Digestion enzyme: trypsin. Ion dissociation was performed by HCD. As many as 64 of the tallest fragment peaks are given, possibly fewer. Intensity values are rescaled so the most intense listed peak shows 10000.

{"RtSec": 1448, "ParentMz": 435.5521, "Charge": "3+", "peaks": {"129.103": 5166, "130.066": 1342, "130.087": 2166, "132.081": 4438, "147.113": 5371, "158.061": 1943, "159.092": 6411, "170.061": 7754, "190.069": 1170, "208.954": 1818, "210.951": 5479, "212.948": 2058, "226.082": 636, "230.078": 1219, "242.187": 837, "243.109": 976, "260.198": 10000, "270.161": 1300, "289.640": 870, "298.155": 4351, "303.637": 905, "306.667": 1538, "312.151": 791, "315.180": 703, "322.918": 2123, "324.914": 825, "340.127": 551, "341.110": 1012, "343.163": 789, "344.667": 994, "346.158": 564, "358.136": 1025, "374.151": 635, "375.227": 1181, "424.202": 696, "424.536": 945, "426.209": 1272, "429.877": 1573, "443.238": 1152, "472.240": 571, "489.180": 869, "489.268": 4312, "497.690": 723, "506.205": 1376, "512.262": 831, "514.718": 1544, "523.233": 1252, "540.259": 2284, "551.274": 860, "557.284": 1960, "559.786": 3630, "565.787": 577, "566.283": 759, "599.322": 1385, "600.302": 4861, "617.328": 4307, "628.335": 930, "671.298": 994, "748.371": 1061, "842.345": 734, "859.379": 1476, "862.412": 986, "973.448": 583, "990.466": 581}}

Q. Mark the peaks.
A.
147.113 → y_1+ +K
260.198 → y_2+ +I
375.227 → y_3+ +D
489.268 → y_4+ +N
617.328 → y_5+ +Q
748.371 → y_6+ +M
862.412 → y_7+ +N
990.466 → y_8+ +Q
559.786 → y_9++ +K
315.180 → b_2+ +WK
443.238 → b_3+ +Q
557.284 → b_4+ +N
344.667 → b_5++ +M
523.233 → b_8++ +QND
129.103 → y_1-H2O+
130.087 → y_1-NH3+
242.187 → y_2-H2O+
472.240 → y_4-NH3+
599.322 → y_5-H2O+
600.302 → y_5-NH3+
973.448 → y_8-NH3+
551.274 → y_9-NH3++
298.155 → b_2-NH3+
426.209 → b_3-NH3+
540.259 → b_4-NH3+
671.298 → b_5-NH3+
514.718 → b_8-NH3++
429.877 → parent-NH3+++
230.078 → int. ND
243.109 → int. QN
343.163 → int. NDI
358.136 → int. QND
374.151 → int. QNM
489.180 → int. MQND
159.092 → immonium W

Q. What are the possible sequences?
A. WKQNMQNDIK
Confidence in the match: secure, 99%
Other possibilities: n/a

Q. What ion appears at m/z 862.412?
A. The peak at m/z 862.412 is y_7+: the last 7 residues (NMQNDIK), charge 1+.

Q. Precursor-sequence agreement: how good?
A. We calculate m/z 435.5520, so the error is +0.1 ppm.

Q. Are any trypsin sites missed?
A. 1 left uncut: after K2.